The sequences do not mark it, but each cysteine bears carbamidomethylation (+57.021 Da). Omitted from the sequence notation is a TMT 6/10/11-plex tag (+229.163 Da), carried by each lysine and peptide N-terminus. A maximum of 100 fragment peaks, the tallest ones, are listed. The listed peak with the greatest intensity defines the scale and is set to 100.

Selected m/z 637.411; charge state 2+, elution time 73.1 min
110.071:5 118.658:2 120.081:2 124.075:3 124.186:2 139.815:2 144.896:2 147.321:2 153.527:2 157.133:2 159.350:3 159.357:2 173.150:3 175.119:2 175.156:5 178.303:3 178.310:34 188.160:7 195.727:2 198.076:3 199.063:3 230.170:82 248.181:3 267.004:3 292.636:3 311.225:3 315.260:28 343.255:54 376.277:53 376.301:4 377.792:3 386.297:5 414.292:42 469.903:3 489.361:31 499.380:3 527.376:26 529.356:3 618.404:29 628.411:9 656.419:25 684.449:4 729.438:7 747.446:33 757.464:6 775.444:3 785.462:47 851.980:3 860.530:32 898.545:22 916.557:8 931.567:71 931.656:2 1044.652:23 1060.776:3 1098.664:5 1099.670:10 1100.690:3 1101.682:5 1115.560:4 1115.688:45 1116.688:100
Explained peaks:
| m/z | ion |
|---|---|
| 376.277 | y1 +K |
| 489.361 | y2 +I |
| 618.404 | y3 +E |
| 747.446 | y4 +E |
| 860.530 | y5 +L |
| 931.567 | y6 +A |
| 343.255 | b1 +L |
| 414.292 | b2 +A |
| 527.376 | b3 +L |
| 656.419 | b4 +E |
| 785.462 | b5 +E |
| 898.545 | b6 +I |
| 729.438 | y4-H2O |
| 315.260 | a1 |
| 386.297 | a2 |
| 499.380 | a3 |
| 757.464 | a5 |
| 628.411 | prec-H2O^2+ |
| 230.170 | intact tag |
First choice: LALEEIK (prob. 99%)
Mods: only the fixed ones
Molecular formula: C53[13C]8H106N10[15N]2O16
Calculated mass: 1272.8059 Da
Bond coverage: 6 of 6
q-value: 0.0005
Order not fixed by the main ion series: none

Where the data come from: Taxonomy: Arabidopsis thaliana. The sample: strain: Col-4; material: seedlings; genotype: wild type; medium: half-strength Murashige and Skoog, 1% sucrose, agar; fraction: 5. Protease for the digest: trypsin. Instrument = Orbitrap Fusion Lumos; fragmentation = HCD.